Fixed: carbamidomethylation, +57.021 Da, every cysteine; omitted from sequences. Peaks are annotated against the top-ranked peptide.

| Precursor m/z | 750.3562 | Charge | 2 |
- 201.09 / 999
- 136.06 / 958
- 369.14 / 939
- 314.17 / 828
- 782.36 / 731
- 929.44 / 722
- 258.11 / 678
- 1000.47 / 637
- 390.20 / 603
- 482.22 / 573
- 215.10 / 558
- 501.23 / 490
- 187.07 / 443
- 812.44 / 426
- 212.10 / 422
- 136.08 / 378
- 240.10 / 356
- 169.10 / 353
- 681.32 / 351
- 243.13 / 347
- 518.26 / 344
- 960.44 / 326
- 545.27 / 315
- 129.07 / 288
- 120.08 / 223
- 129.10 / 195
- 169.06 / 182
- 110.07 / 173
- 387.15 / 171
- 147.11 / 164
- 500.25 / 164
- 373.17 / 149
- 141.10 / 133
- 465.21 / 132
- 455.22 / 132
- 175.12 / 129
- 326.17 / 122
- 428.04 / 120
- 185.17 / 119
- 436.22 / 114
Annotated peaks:
120.08 → F immonium
129.07 → int GA
129.10 → y1-H2O
136.08 → Y immonium
147.11 → y1
169.06 → b2-H2O
187.07 → b2
201.09 → int AE
240.10 → b3-H2O
243.13 → int EL
258.11 → b3
314.17 → int AEL
369.14 → b4-H2O
373.17 → y3-NH3
387.15 → b4
390.20 → y3
482.22 → b5-H2O
500.25 → y4-H2O
501.23 → y4-NH3
518.26 → y4
681.32 → y5
782.36 → y6
929.44 → y7
1000.47 → y8
Proposed sequence: EGAELAFTYQNEK (confident, 99%)
Modifications: none | Precursor error: +2.6 ppm | Matched intensity: 71% | Residues whose order the peaks leave open: E1-G2, N11-E12

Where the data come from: Phosphopeptide enrichment by HAMMOC; proteomics LC-MS/MS processed with MaxQuant. Digest: trypsin.